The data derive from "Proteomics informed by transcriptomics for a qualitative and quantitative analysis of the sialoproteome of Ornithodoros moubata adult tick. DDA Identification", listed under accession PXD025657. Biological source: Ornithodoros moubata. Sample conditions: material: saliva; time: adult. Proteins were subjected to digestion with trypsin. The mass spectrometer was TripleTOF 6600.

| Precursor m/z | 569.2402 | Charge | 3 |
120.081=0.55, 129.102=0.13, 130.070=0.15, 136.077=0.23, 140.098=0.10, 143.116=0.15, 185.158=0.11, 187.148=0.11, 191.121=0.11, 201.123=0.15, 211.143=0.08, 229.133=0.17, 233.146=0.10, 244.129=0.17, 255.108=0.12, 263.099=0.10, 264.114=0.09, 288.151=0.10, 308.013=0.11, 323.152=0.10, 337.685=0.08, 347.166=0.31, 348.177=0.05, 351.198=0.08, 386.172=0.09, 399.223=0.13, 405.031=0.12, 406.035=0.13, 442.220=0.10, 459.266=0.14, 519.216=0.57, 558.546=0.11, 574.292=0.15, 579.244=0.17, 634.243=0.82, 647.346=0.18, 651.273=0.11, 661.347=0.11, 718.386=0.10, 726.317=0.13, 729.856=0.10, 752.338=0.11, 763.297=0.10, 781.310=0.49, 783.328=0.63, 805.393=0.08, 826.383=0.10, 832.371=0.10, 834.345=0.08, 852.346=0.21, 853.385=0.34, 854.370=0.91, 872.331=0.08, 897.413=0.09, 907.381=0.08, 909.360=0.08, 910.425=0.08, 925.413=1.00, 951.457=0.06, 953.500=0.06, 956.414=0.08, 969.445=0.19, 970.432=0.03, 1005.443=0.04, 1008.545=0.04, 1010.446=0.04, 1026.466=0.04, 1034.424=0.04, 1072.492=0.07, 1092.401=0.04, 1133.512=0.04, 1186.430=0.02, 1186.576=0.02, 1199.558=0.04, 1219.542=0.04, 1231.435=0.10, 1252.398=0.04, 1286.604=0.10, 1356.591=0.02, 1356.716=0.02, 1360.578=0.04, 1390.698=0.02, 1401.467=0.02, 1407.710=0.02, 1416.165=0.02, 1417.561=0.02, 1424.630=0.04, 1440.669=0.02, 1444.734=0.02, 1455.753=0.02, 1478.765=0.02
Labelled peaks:
| m/z | ion |
|---|---|
| 347.17 | y3 |
| 519.22 | y5 |
| 634.24 | y6 |
| 781.31 | y7 |
| 852.35 | y8 |
| 579.24 | b5 |
| 726.32 | b6 |
| 783.33 | b7 |
| 854.37 | b8 |
| 925.41 | b9 |
| 1072.49 | b10 |
| 763.30 | y7-H2O |
| 834.35 | y8-H2O |
| 907.38 | b9-H2O |
| 897.41 | a9 |
| 120.08 | F immonium |
| 136.08 | Y immonium |
Candidate sequences:
1. KGDYDFGAAFDGDGDR, very high, 99%
Mods: none
Calculated mass: 1704.7016 Da
Share of listed intensity explained: 51%
Cleavages seen: 8 of 15
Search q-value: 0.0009
Protein: phosphoglucomutase (alpha-D-glucose-1,6-bisphosphate-dependent) (A0A1Z5LER2)
Organism: Ornithodoros moubata
Order not shown by the fragments: K1-D5, G12-D13, G14-R16